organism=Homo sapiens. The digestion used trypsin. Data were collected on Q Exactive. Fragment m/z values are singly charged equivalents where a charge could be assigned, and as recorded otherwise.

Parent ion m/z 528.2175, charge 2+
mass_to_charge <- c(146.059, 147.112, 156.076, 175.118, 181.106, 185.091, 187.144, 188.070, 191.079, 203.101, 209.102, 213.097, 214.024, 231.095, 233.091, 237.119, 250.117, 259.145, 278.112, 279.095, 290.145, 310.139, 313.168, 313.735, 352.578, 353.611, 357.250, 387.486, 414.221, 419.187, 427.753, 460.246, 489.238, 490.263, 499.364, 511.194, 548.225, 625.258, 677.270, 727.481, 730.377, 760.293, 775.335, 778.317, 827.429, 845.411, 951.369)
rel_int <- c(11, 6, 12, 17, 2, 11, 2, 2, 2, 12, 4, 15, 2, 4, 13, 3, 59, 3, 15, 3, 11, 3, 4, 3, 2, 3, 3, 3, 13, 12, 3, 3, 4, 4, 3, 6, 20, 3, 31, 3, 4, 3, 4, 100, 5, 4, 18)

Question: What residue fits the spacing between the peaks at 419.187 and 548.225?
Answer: Subtraction gives 129.038, which matches the residue mass of glutamate (E) (129.043).

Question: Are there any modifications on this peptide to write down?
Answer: None.

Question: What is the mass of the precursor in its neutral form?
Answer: From (m/z − 1.00728) × 2 we get 1054.420 Da.

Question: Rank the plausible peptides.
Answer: NYTEEEDR
Match confidence: 0.99

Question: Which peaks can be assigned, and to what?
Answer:
| m/z | ion |
|---|---|
| 175.118 | y(1) |
| 203.101 | internal-TE-CO |
| 231.095 | internal-TE |
| 250.117 | a(2) |
| 278.112 | b(2) |
| 290.145 | y(2) |
| 419.187 | y(3) |
| 548.225 | y(4) |
| 677.270 | y(5) |
| 778.317 | y(6) |